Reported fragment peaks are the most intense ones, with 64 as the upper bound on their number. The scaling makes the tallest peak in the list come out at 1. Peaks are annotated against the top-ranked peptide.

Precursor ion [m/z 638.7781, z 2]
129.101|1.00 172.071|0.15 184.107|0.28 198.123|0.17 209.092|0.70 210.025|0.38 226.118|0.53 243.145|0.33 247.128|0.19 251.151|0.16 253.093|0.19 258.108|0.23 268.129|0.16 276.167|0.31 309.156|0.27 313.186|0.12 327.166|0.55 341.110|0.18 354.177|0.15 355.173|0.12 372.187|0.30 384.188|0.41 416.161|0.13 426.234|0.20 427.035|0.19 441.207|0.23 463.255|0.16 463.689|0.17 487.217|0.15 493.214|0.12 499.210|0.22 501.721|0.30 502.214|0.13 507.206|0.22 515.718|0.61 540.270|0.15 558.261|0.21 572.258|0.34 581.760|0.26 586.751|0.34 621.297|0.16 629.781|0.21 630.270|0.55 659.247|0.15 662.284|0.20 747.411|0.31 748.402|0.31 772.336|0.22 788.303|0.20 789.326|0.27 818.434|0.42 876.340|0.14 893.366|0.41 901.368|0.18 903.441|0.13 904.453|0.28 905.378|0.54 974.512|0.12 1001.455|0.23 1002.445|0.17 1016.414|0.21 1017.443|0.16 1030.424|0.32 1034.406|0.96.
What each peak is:
- 1034.406: y8
- 515.718: b8^2
- 630.270: parent-17^2
- 905.378: y7
- 226.118: b2-17
- 384.188: y3
- 893.366: b7
- 572.258: b9^2
- 243.145: b2
- 1030.424: b8
- 372.187: b3
- 581.760: y9^2
- 507.206: b8-17^2
- 499.210: y4
- 772.336: y6-18
- 629.781: parent-18^2
- 1016.414: y8-18
- 662.284: y5
- 253.093: int. DH
- 247.128: y2
- 251.151: int. HL
- 487.217: b4
- 354.177: b3-18
- 876.340: b7-17
Proposed sequence: NKEDQYDHLD
Posterior probability: 99%
Other contenders: none found
Formula: C53H77N15O22
Monoisotopic mass: 1275.5368 Da
Mass error: +3.8 ppm
Intensity explained: 44%
Bond coverage: 9 of 9
Observed mass: 1275.542 Da
Peptide ends: one end was not made by the enzyme
Order not fixed by the main ion series: none

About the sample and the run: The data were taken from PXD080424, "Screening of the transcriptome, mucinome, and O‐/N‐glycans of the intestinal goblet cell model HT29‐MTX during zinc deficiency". The origin of the sample is Homo sapiens. The proteins had been digested by trypsin. How were the spectra acquired? On Orbitrap Eclipse, using HCD.